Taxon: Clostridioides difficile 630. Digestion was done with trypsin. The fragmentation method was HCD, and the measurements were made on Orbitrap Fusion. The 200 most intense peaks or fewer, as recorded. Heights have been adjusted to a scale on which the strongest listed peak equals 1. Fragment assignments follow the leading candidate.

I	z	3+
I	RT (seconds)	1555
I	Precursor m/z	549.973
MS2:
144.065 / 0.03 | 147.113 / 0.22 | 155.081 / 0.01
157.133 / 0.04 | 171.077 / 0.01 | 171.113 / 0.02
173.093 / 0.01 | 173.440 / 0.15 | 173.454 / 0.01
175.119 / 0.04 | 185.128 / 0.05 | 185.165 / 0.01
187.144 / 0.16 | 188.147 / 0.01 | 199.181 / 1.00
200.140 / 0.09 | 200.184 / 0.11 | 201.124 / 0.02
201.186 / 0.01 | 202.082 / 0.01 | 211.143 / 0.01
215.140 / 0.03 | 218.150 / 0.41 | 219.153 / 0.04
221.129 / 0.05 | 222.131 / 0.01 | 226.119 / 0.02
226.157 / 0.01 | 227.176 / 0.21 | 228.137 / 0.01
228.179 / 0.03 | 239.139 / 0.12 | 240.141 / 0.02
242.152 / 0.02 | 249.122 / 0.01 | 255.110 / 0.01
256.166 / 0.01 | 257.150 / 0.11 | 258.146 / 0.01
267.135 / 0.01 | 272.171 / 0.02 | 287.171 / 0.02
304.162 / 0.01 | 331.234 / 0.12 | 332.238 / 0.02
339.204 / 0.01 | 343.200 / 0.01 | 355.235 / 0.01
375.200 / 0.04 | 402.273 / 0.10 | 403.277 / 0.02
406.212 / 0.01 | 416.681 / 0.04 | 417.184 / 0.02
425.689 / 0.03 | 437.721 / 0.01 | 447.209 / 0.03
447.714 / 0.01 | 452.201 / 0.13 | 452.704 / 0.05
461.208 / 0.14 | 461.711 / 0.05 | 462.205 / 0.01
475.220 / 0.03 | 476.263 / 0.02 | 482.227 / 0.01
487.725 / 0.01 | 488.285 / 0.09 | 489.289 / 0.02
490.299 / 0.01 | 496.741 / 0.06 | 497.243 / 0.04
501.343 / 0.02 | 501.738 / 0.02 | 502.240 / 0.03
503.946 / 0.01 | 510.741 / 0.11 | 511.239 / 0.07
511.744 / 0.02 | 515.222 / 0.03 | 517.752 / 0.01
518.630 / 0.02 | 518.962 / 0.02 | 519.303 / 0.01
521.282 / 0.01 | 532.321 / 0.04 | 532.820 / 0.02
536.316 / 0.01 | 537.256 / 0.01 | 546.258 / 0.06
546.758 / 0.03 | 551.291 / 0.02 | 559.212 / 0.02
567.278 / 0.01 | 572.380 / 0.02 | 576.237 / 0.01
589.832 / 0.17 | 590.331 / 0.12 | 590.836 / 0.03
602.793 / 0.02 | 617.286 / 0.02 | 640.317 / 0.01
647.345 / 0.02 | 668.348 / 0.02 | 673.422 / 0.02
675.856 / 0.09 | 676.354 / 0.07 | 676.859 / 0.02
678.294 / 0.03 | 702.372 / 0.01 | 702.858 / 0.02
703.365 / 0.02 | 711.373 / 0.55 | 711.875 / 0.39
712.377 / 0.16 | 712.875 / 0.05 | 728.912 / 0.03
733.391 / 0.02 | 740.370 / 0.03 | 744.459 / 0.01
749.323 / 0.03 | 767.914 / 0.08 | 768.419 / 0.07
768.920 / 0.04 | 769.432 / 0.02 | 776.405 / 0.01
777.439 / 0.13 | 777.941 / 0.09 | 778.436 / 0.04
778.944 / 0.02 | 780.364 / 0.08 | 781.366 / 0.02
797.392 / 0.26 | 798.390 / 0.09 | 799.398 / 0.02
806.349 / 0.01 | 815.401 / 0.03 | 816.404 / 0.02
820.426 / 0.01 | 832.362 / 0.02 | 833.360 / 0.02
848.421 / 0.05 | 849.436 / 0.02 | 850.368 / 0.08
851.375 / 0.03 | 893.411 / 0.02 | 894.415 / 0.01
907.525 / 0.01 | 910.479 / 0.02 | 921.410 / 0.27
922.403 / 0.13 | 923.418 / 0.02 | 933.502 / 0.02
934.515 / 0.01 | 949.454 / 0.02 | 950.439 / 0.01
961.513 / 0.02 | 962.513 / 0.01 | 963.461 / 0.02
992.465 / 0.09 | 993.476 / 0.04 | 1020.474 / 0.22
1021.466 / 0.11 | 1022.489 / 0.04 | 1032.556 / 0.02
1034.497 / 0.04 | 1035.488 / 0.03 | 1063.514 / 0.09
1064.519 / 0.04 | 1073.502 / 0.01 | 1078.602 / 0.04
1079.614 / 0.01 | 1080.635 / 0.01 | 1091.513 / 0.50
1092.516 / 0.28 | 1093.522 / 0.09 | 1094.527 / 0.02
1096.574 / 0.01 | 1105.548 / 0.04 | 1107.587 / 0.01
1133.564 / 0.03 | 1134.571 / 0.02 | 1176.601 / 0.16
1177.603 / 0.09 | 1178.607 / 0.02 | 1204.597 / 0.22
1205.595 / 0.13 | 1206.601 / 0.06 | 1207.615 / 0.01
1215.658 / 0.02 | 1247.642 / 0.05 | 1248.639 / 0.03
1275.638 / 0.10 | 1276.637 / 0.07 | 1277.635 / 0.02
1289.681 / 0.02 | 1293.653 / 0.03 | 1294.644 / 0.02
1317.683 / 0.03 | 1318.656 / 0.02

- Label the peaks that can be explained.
  147.11  y1
199.18  a2
200.14  y2-H2O
200.18  a2+i
201.12  y2-NH3
201.19  a2+2i
218.15  y2
219.15  y2+i
227.18  b2
228.18  b2+i
242.15  int. IAG
256.17  int. AIA
331.23  y3
332.24  y3+i
343.20  int. ATAV
355.24  b4
402.27  y4
403.28  y4+i
501.34  y5
532.32  y10²⁺
532.82  y10²⁺+i
567.28  b6-H2O
572.38  y6
589.83  y11²⁺
590.33  y11²⁺+i
590.84  y11²⁺+2i
647.35  y12²⁺
673.42  y7
675.86  y13²⁺
676.35  y13²⁺+i
676.86  y13²⁺+2i
702.37  y14-H2O²⁺
702.86  y14-NH3²⁺
703.37  y14-NH3²⁺+i
711.37  y14²⁺
711.88  y14²⁺+i
712.38  y14²⁺+2i
712.88  y14²⁺+3i
744.46  y8
767.91  y15²⁺
768.42  y15²⁺+i
768.92  y15²⁺+2i
907.53  y9
1289.68  a13
1317.68  b13

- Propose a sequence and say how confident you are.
  LIAGDDRYATAVAIAK
Reliability: confident, 99%